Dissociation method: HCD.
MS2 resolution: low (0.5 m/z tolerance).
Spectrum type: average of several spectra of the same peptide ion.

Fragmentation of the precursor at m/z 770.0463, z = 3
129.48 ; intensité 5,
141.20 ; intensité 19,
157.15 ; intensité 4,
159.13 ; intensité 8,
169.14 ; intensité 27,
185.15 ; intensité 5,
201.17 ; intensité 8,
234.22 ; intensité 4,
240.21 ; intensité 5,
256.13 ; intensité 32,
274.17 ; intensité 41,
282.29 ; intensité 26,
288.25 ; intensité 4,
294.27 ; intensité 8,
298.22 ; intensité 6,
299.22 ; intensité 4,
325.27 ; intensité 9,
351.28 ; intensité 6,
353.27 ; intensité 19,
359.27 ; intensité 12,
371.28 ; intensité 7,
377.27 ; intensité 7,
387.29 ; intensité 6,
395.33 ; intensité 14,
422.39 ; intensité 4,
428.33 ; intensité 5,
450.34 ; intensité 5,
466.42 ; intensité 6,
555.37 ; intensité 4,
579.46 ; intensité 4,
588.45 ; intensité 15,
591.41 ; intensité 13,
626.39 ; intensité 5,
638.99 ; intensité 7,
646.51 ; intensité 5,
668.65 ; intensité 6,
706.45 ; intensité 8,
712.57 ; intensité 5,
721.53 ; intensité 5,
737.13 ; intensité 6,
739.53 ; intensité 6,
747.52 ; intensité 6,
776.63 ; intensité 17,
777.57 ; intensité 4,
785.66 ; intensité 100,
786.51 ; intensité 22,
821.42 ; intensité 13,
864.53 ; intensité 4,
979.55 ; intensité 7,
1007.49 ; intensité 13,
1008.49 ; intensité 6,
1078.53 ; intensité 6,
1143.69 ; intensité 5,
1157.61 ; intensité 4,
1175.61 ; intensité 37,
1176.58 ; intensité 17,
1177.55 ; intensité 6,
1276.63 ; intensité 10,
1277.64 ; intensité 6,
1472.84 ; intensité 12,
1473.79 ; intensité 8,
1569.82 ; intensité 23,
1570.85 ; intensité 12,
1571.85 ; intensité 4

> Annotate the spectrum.
141.20  b2-H2O
234.22  y2
256.13  b3-H2O
274.17  b3
353.27  y3-H2O
359.27  a4
371.28  y3
387.29  b4
428.33  y4
555.37  b6
588.45  y10++
591.41  y5
638.99  y11++
706.45  y6
721.53  b8-H2O
737.13  y13++
739.53  b8
776.63  y14-H2O++
785.66  y14++
821.42  y7
1007.49  y8
1008.49  y8 iso1
1078.53  y9
1157.61  y10-H2O
1175.61  y10
1176.58  y10 iso1
1276.63  y11
1277.64  y11 iso1
1472.84  y13
1473.79  y13 iso1
1569.82  y14
1570.85  y14 iso1

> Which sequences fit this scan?
  ASDLPALAPPVTPAWDDYGHSK - 99%

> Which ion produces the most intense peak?
For m/z 785.66, the assignment is y14++: the last 14 residues (PPVTPAWDDYGHSK), charge 2+.

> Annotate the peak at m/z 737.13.
Assignment for m/z 737.13: y13++, i.e. the last 13 residues (PVTPAWDDYGHSK), charge 2+.

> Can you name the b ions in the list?
b3, b4, b6 and b8.

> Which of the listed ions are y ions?
y2, y3, y4, y5, y6, y7, y8, y9, y10, y11, y13 and y14.